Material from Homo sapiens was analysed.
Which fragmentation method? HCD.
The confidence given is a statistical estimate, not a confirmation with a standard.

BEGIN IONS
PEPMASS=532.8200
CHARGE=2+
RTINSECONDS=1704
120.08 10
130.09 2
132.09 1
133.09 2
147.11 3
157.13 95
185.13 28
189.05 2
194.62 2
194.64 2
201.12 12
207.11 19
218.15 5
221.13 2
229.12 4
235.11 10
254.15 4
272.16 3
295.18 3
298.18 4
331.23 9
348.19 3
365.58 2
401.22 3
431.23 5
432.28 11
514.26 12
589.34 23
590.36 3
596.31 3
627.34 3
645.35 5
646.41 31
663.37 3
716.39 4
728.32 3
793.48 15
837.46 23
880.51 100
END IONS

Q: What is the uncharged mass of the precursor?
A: With 1.00728 as the proton mass, (m/z − 1.00728) × 2 = 1063.625 Da.

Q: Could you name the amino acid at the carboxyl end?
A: That is lysine (K).

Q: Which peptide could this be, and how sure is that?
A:
* AISFLTTLAK, firm, 99%

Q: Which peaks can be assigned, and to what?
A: imm(F) at 120.08, y1-NH3 at 130.09, y1 at 147.11, a2 at 157.13, b2 at 185.13, y2-NH3 at 201.12, int SF-CO at 207.11, y2 at 218.15, int SF at 235.11, b3-H2O at 254.15, b3 at 272.16, y3 at 331.23, int ISF at 348.19, b4-H2O at 401.22, y4 at 432.28, y6 at 646.41, b7-H2O at 716.39, y7 at 793.48, y8 at 880.51

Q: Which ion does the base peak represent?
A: Identity of m/z 880.51: y8 - the last 8 residues (SFLTTLAK), charge 1+.